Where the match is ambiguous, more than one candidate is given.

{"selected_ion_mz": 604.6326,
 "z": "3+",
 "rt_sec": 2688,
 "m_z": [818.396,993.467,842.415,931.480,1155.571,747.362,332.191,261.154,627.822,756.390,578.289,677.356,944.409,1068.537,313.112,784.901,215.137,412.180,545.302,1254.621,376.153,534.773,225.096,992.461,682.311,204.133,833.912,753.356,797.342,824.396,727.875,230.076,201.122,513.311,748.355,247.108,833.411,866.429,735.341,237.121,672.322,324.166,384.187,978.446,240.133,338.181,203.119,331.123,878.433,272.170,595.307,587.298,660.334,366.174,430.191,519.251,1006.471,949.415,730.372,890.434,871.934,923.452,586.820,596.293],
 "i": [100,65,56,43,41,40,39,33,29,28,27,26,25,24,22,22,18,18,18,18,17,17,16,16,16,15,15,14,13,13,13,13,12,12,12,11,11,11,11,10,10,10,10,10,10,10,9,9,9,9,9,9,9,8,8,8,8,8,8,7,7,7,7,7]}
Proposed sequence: GAN[Deamidated]GGTVVSHIASDNVAGGK
Match confidence: 99%
Elemental formula: C74H122N24O29
Observed mass: 1810.876 Da
Peaks accounted for:
201.12	int(TV)
204.13	y2
225.10	int(SH)
230.08	int(DN)
261.15	y3
324.17	int(VSH)
331.12	int(N[Deamidated]GGT)
332.19	y4
338.18	int(SHI)
534.77	y11²⁺
545.30	y6
578.29	y12²⁺
627.82	y13²⁺
660.33	y7
677.36	y14²⁺
682.31	b15-H2O²⁺
727.88	y15²⁺
747.36	y8
756.39	y16²⁺
784.90	y17²⁺
818.40	y9
833.41	y18-H2O²⁺
833.91	y18-H2O²⁺ M+1
842.42	y18²⁺
931.48	y10
1068.54	y11
1155.57	y12

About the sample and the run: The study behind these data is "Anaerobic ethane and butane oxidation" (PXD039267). Proteins were cut into peptides with trypsin. The peptide ions were fragmented by HCD; the mass spectrometer was Q Exactive.